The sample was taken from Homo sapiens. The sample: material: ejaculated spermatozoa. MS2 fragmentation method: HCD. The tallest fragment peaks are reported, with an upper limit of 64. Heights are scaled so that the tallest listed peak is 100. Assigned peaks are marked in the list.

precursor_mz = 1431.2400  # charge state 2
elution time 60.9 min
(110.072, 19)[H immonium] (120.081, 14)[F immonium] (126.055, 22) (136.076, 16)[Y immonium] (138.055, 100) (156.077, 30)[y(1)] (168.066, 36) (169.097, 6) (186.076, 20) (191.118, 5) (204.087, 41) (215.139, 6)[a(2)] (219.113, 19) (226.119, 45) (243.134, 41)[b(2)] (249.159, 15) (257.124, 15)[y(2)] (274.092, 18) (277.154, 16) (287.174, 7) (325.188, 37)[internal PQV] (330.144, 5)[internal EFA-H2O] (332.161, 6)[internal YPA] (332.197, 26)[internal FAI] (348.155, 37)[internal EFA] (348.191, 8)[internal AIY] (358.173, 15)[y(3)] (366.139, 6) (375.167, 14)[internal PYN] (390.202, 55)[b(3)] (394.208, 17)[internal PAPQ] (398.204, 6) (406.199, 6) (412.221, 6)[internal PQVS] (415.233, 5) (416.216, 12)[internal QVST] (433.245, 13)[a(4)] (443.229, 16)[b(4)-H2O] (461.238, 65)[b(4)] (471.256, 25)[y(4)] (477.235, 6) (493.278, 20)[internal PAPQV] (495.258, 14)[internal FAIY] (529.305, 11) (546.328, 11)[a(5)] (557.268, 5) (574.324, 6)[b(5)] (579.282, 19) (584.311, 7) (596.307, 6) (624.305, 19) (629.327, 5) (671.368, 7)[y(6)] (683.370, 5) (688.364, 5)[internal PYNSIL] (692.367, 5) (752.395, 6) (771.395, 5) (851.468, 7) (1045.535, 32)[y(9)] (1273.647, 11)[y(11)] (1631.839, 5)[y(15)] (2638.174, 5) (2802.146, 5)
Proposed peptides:
1. LEFAIYPAPQVSTAVVEPYNSILTTH isolated at M+1 - 80%
2. LEFAIYPAPQ(+0.98)VSTAVVEPYNSILTTH - 10%
The 1 Da shift has two readings: isotope or deamidation.